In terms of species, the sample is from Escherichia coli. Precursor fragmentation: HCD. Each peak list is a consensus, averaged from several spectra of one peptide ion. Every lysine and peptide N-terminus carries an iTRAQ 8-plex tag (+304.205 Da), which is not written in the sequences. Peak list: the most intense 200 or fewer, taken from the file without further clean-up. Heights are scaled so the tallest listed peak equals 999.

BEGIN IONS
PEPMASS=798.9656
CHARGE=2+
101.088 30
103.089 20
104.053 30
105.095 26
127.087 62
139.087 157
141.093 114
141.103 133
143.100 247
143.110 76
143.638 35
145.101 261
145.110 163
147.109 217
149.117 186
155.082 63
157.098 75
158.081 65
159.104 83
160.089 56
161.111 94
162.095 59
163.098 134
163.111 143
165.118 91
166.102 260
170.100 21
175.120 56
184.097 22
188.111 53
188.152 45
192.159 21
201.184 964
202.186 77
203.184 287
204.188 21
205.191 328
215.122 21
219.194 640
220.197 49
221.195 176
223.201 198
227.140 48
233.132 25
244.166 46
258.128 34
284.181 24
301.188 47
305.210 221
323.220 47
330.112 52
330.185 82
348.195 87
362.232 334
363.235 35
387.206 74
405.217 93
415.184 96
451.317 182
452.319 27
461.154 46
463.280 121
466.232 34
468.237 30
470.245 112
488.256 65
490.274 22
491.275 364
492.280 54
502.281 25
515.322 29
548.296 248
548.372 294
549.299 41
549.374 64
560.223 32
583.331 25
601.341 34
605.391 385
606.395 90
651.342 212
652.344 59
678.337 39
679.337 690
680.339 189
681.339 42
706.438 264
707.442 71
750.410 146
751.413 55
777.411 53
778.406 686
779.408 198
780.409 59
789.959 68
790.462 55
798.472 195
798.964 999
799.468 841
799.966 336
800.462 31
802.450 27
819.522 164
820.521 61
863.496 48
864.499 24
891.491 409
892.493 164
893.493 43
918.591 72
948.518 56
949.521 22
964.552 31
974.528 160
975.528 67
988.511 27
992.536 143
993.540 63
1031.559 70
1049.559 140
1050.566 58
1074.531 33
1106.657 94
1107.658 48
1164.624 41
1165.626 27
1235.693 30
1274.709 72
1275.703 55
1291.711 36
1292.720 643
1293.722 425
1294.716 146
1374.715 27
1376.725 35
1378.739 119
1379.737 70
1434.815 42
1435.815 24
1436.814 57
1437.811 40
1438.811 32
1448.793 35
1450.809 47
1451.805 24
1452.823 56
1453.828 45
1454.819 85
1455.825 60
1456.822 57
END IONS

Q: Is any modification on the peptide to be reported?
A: None.

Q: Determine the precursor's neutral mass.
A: Result 1595.917 Da; calc: (m/z − 1.00728) × 2.

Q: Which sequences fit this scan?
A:
#1 GEGMVLTGPK - 99%

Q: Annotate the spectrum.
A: 104.053 is imm M | 305.210 is tag ion | 362.232 is b1 | 363.235 is b1 iso1 | 451.317 is y1 | 452.319 is y1 iso1 | 463.280 is a2 | 491.275 is b2 | 492.280 is b2 iso1 | 548.296 is b3 | 548.372 is y2 | 549.299 is b3 iso1 | 549.374 is y2 iso1 | 605.391 is y3 | 606.395 is y3 iso1 | 651.342 is a4 | 652.344 is a4 iso1 | 679.337 is b4 | 680.339 is b4 iso1 | 681.339 is b4 iso2 | 706.438 is y4 | 707.442 is y4 iso1 | 750.410 is a5 | 751.413 is a5 iso1 | 778.406 is b5 | 779.408 is b5 iso1 | 780.409 is b5 iso2 | 789.959 is precursor-H2O(2+) | 790.462 is precursor-H2O(2+) iso1 | 798.964 is precursor(2+) | 799.468 is precursor(2+) iso1 | 799.966 is precursor(2+) iso2 | 800.462 is precursor(2+) iso3 | 819.522 is y5 | 820.521 is y5 iso1 | 863.496 is a6 | 864.499 is a6 iso1 | 891.491 is b6 | 892.493 is b6 iso1 | 893.493 is b6 iso2 | 918.591 is y6 | 964.552 is a7 | 974.528 is b7-H2O | 975.528 is b7-H2O iso1 | 992.536 is b7 | 993.540 is b7 iso1 | 1049.559 is b8 | 1050.566 is b8 iso1 | 1106.657 is y8 | 1107.658 is y8 iso1 | 1235.693 is y9

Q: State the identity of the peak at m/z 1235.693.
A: The peak at m/z 1235.693 is the ion y9, which here means the last 9 residues (EGMVLTGPK), charge 1+.

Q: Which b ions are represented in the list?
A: b1, b2, b3, b4, b5, b6, b7 and b8.